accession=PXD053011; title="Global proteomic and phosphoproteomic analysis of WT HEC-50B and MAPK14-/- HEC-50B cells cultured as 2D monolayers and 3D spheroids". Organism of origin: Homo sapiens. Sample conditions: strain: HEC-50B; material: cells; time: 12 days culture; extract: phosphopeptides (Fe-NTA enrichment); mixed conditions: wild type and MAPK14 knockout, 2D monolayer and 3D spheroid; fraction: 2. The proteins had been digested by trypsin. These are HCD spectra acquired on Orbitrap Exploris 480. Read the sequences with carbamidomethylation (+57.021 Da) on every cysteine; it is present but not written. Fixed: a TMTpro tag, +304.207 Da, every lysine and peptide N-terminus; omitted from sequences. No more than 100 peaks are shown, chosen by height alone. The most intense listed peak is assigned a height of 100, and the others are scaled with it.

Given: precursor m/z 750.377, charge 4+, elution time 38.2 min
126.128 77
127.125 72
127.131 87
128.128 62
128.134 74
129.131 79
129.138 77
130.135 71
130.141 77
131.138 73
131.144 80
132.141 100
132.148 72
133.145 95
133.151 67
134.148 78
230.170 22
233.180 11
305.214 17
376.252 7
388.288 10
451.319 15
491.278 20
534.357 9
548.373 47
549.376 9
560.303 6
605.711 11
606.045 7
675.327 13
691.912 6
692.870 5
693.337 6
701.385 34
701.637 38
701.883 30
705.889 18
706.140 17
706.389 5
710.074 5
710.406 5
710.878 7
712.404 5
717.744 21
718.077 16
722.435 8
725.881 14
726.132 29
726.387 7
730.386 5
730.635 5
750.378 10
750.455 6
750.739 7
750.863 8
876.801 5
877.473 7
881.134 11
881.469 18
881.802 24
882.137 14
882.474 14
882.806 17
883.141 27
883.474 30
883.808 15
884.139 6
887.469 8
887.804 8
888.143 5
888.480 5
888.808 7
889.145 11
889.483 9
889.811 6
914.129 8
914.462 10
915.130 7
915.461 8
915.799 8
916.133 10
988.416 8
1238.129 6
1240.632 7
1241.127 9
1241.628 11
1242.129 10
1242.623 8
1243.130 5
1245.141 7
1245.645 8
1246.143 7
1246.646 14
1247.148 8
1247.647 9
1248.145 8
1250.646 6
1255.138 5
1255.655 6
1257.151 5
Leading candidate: ADS(ph)DS(ph)EDKGEESKPK (firm)
PTMs: phosphorylation on S3 and phosphorylation on S5
Calculated monoisotopic mass: 2997.4727 Da
Intensity explained: 66%
Bonds covered: 7 of 14
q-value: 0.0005
From protein: Chromobox protein homolog 1 (CBX1, P83916)
Species: Homo sapiens
Observed mass: 2997.479 Da
Annotated peaks:
- y1+, 451.319
- y2+, 548.373
- y4++, 534.357
- y7++, 691.912
- y8+++, 605.711
- b1+, 376.252
- b2+, 491.278
- b3-H3PO4+, 560.303
- b4-H3PO4+, 675.327
- prec-H3PO4++++, 725.881
- prec++++, 750.378
- whole tag, 305.214
- reporter ion, 126.128
- reporter ion, 127.125
- reporter ion, 127.131
- reporter ion, 128.128
- reporter ion, 128.134
- reporter ion, 129.131
- reporter ion, 129.138
- reporter ion, 130.135
- reporter ion, 130.141
- reporter ion, 131.138
- reporter ion, 131.144
- reporter ion, 132.141
- reporter ion, 132.148
- reporter ion, 133.145
- reporter ion, 133.151
- reporter ion, 134.148
- y2+ M+1, 549.376
- y8+++ M+1, 606.045
- prec-H3PO4++++ M+1, 726.132
- prec-H3PO4++++ M+2, 726.387